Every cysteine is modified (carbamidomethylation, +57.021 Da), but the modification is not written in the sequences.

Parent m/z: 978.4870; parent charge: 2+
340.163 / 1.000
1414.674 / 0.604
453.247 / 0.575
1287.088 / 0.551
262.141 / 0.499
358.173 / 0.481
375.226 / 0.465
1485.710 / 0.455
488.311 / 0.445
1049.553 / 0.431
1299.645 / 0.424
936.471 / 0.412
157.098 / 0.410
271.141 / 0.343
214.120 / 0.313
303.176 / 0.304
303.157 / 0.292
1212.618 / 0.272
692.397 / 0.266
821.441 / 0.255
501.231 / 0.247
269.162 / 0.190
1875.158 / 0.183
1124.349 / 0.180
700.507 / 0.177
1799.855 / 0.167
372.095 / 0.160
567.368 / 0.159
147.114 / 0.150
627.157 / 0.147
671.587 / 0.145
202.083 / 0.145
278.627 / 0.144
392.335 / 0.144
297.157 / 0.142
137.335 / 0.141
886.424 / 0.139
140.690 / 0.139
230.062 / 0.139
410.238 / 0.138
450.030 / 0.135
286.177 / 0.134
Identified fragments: 147.114 = y1 +K, 262.141 = y2 +D, 375.226 = y3 +L, 488.311 = y4 +L, 692.397 = y6 +GF, 821.441 = y7 +E, 936.471 = y8 +D, 1049.553 = y9 +L, 1212.618 = y10 +Y, 1299.645 = y11 +S, 1414.674 = y12 +D, 1485.710 = y13 +A, 1799.855 = y17, 157.098 = b1 +(carb)-L, 214.120 = b2 +G, 271.141 = b3 +G, 358.173 = b4 +S, 340.163 = b4-H2O, 453.247 = b5-H2O, 202.083 = internal-GGS
Candidates:
#1 (carb)-LGGSLADSYLDEGFLLDK	90%
Modifications: carbamylation on the N-terminus | Elemental formula: C87H134N20O31 | Theoretical neutral mass: 1954.9524 Da | Precursor error: +3.6 ppm | Backbone bonds with an ion: 16 of 17 | Protein match: T-complex protein 1 subunit beta (CCT2, P78371) | Location: 205-222 | Neutral mass: 1954.959 Da | Residues whose order the peaks leave open: G13-F14

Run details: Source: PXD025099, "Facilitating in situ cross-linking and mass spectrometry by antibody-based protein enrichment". In terms of species, the sample is from Homo sapiens. Experimental condition: material: cells; treatment: in situ cross-linking with DSS; extract: anti-CCT antibody immunoprecipitation. Proteolysis: trypsin. Peptides were fragmented with HCD and the spectra were recorded on Q Exactive HF.